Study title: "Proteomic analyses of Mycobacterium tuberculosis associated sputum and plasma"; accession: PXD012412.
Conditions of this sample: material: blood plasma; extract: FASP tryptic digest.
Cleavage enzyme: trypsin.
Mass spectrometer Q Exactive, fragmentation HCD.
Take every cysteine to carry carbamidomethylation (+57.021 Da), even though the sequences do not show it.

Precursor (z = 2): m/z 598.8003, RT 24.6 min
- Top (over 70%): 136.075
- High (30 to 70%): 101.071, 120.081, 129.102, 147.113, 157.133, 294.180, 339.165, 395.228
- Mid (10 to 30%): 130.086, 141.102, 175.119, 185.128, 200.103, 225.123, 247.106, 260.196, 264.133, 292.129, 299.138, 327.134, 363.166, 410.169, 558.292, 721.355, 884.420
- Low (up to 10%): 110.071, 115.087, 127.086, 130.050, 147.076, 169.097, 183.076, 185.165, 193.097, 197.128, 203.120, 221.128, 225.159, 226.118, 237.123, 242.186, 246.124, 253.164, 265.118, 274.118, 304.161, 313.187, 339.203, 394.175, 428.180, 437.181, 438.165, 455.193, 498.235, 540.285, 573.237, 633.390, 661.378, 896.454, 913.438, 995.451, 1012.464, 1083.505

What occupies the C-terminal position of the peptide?
Lysine (K)

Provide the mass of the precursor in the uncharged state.
1195.586 Da. Working: subtract the proton mass 1.00728 from the m/z, then multiply by 2.

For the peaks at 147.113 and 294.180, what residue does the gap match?
The gap amounts to 147.067; the matching residue is phenylalanine (F) at residue mass 147.068.

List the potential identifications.
IAQYYYTFK
Posterior probability: 99%
Alternative assignments: n/a

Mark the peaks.
imm Q at 101.071, imm F at 120.081, y1-H2O at 129.102, y1-NH3 at 130.086, imm Y at 136.075, y1 at 147.113, a2 at 157.133, b2 at 185.128, int. AQ at 200.103, int. YT-CO at 237.123, int. YT-H2O at 247.106, int. QY-CO at 264.133, int. YT at 265.118, int. QY at 292.129, y2 at 294.180, int. YY-CO at 299.138, b3 at 313.187, int. YY at 327.134, int. AQY at 363.166, y3 at 395.228, int. YYT-H2O at 410.169, int. YYT at 428.180, int. QYY at 455.193, y4-H2O at 540.285, y4 at 558.292, y5 at 721.355, y6 at 884.420, y7-NH3 at 995.451, y8 at 1083.505